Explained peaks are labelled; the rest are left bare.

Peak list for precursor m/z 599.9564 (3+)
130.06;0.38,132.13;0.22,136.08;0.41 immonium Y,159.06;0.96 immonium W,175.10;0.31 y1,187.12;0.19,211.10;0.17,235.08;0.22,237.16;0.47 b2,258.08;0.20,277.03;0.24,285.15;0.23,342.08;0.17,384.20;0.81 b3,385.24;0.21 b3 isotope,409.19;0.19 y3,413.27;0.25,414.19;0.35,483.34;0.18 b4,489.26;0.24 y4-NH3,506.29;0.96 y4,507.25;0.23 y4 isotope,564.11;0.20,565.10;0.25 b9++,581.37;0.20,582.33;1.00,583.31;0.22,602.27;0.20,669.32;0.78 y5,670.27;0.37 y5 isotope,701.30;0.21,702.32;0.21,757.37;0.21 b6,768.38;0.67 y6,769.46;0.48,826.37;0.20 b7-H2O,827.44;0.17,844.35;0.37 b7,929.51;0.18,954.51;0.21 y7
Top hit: VHFVC[Carbamidomethyl]NSWVYPSFR
Certainty: 0.99
Other possibilities: none
Modifications: carbamidomethylation on C5
Chemical formula: C85H116N22O20S
Matched intensity: 58%
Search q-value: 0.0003
Organism: Solanum lycopersicum
Stretches of unproven order: V1-H2, C5-N6, S12-F13

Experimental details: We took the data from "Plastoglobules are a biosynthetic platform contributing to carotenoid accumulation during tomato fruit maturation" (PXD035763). The sample is from Solanum lycopersicum. Conditions of this sample: strain: Micro-Tom; material: fruit plastoglobules. The protease here was trypsin. Acquisition instrument: Orbitrap Exploris 480. Fragment tolerance: 0.5 m/z.